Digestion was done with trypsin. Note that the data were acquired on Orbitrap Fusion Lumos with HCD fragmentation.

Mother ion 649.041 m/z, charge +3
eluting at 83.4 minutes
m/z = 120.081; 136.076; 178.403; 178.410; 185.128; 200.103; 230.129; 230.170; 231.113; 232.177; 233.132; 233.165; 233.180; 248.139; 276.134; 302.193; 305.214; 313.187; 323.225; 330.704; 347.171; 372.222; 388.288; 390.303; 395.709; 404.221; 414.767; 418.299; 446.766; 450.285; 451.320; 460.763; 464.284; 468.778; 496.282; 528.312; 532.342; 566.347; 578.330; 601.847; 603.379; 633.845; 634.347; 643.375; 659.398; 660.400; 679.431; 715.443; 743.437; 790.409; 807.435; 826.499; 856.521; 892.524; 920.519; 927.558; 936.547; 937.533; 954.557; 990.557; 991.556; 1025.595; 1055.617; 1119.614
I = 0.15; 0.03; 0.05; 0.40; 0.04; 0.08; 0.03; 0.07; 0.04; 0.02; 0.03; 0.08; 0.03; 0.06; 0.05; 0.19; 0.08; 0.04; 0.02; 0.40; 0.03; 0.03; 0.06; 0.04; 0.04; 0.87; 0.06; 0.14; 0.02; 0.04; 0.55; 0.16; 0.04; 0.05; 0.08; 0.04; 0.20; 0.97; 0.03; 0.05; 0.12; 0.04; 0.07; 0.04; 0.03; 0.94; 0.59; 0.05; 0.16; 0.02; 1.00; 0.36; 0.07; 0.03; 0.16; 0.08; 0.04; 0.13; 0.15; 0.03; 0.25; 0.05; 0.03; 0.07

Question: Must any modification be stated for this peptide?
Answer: Yes, the following: a TMTpro tag on the N-terminus, oxidation on M5 and a TMTpro tag on K12.

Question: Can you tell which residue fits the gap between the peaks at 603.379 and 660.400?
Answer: The separation is 57.021, consistent with glycine (G) at residue mass 57.021.

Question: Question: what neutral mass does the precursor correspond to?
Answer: 1944.101 Da [(m/z − 1.00728) × 3].

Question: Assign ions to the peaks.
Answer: 451.320 -> y1, 566.347 -> y2, 679.431 -> y3, 826.499 -> y4, 954.557 -> y5, 1025.595 -> y6, 418.299 -> b1, 532.342 -> b2, 603.379 -> b3, 660.400 -> b4, 807.435 -> b5, 920.519 -> b6, 991.556 -> b7, 1119.614 -> b8, 936.547 -> y5-H2O, 937.533 -> y5-NH3, 468.778 -> y5-H2O^2, 743.437 -> b5-CH4SO, 790.409 -> b5-NH3, 856.521 -> b6-CH4SO, 927.558 -> b7-CH4SO, 1055.617 -> b8-CH4SO, 390.303 -> a1, 892.524 -> a6, 185.128 -> internal LA, 200.103 -> internal AQ, 248.139 -> internal QF-CO, 276.134 -> internal QF, 313.187 -> internal LAQ, 347.171 -> internal AQF, 120.081 -> imm(F), 305.214 -> tag ion

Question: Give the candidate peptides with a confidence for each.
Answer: {"(tmtpro)-INAGM(ox)LAQFIDK(tmtpro)": "99%"}

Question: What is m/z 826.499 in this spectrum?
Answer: The ion observed at m/z 826.499 is y4. It represents the last 4 residues (FIDK), charge 1+.